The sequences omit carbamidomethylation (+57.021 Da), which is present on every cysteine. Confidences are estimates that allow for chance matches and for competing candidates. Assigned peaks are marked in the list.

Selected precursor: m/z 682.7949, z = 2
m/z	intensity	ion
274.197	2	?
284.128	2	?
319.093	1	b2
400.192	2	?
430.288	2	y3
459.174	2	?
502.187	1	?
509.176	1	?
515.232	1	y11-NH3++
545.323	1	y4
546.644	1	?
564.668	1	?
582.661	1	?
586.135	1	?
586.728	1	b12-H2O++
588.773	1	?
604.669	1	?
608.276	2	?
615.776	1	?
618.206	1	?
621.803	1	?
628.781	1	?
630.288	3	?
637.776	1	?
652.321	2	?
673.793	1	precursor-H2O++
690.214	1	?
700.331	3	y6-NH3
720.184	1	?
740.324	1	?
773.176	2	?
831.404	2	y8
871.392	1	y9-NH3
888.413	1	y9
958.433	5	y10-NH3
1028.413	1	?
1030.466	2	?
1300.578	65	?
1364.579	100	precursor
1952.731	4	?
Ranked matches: {"[Acetyl]-M[Oxidation]EASGGGGDDRVR": "90%"}
Modified residues: acetylation on the N-terminus and oxidation on M1 | Precursor mass error: -2.5 ppm | Explained intensity: 53% | Backbone bonds with an ion: 5 of 12 | Protein: Vesicle-associated membrane protein 8 (VAMP8, Q3T0Y8) | Residues: 1-13 | Organism: Bos taurus | Neutral mass: 1363.575 Da | Order not shown by the fragments: M1-E2, A3-S4, G6-D9, R11-R13

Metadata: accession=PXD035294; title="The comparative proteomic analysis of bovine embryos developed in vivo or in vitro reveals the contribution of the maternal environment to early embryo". Sample species: Bos taurus. For digestion, trypsin was used. Spectrometer: timsTOF.